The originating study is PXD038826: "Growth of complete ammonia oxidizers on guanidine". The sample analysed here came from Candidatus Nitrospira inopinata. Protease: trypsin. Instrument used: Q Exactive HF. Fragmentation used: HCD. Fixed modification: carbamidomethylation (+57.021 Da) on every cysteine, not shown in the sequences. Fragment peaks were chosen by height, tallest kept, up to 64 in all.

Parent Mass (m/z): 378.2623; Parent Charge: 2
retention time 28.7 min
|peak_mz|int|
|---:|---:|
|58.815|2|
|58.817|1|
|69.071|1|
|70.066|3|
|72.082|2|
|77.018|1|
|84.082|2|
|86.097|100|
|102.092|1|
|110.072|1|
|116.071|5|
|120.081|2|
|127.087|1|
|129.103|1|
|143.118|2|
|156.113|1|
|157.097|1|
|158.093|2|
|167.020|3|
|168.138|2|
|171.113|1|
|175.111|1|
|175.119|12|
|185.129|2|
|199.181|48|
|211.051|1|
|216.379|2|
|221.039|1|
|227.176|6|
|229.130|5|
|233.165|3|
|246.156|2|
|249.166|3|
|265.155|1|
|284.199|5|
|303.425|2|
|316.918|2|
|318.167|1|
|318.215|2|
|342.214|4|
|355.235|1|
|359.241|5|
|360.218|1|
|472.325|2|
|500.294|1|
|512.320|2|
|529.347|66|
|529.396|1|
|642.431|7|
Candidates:
- LLGLLAR, probable, 85%
- LIGIIAR, unlikely, 10%
These differ only by I and L, which have the same mass.
Monoisotopic mass: 754.5065 Da
Error: +4.7 ppm
Bond coverage: 6 of 6
Observed mass: 754.510 Da
Order not shown by the fragments: none
Peak annotations (best match): {"86.097": "imm(L/I)", "143.118": "internal-LG-CO", "158.093": "y1-NH3", "171.113": "internal-LG", "175.119": "y1", "185.129": "internal-LA", "199.181": "a2", "227.176": "b2", "229.130": "y2-NH3", "246.156": "y2", "284.199": "b3", "342.214": "y3-NH3", "355.235": "internal-GLLA", "359.241": "y3", "472.325": "y4", "512.320": "y5-NH3", "529.347": "y5", "642.431": "y6"}